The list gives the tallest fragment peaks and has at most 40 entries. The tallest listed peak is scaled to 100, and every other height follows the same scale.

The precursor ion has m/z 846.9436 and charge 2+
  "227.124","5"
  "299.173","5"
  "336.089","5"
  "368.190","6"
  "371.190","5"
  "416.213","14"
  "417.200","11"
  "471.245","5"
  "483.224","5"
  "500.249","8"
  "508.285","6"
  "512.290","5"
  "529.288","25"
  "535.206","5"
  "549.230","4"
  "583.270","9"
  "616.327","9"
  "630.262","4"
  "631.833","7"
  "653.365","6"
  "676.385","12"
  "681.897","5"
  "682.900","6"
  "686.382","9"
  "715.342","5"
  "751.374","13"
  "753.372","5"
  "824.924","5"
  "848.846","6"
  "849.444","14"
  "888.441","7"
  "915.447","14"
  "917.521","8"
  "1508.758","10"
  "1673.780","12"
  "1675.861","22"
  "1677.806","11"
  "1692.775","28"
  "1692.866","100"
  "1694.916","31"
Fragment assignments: b3 at 299.173, b5-17 at 483.224, b5 at 500.249, y12-18^2 at 631.833, y6 at 676.385, y9 at 917.521, y14 at 1508.758
Suggested sequence: IANNSEFAGLSLSELK [75%] / another sequence or form [25%]
Measured neutral mass: 1691.873 Da

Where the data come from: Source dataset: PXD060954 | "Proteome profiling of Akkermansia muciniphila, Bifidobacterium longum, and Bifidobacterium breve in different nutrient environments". The analysed material came from Akkermansia muciniphila ATCC BAA-835. Recorded for this sample: strain: ATCC BAA-835; treatment: monoculture; medium: BHI base medium; material: cell pellet; time: 24 h. Protein cleavage by trypsin. The instrument in this experiment was timsTOF Pro.